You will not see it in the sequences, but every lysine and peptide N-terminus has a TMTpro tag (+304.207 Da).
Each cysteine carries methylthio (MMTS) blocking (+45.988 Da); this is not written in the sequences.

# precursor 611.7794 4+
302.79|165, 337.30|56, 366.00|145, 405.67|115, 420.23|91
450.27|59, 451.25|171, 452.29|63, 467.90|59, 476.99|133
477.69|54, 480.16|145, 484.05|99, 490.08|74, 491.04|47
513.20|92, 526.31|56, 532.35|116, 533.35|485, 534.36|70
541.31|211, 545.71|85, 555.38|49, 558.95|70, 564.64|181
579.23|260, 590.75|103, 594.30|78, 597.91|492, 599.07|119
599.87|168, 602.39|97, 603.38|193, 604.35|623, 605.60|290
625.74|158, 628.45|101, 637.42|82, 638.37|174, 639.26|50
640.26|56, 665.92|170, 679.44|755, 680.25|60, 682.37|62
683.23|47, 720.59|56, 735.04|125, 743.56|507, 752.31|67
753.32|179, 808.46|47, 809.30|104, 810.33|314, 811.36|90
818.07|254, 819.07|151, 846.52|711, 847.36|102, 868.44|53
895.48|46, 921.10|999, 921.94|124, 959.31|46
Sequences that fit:
* DIACGCQYLEENHFIHR - 0.99
Mods: only the fixed ones
Calculated monoisotopic mass: 2443.0866 Da
Error: +0.8 ppm
Bonds covered: 11 of 16
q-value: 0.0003
Source protein: ALK tyrosine kinase receptor (ALK, Q9UM73)
Position in protein: 1232-1248
Taxon: Homo sapiens
Order not shown by the fragments: E11-N12, H13-R17
Peak identities: [(420.23, "b1"), (476.99, "y7(2+)"), (533.35, "b2"), (534.36, "b2 iso1"), (541.31, "y8(2+)"), (545.71, "y12(3+)"), (597.91, "y9(2+)"), (604.35, "b3"), (625.74, "b8(2+)"), (679.44, "y10(2+)"), (682.37, "b9(2+)"), (743.56, "y11(2+)"), (753.32, "b4"), (810.33, "b5"), (818.07, "y12(2+)"), (846.52, "y13(2+)"), (868.44, "b12(2+)"), (921.10, "y14(2+)"), (959.31, "b6")]

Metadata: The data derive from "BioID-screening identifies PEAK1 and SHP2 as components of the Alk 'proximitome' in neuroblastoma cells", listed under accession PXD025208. Sampled organism(s): Homo sapiens. Peptides were produced with trypsin as the protease. Precursors were fragmented using CID; instrument: Orbitrap Fusion Lumos. Fragment tolerance: 0.5 m/z.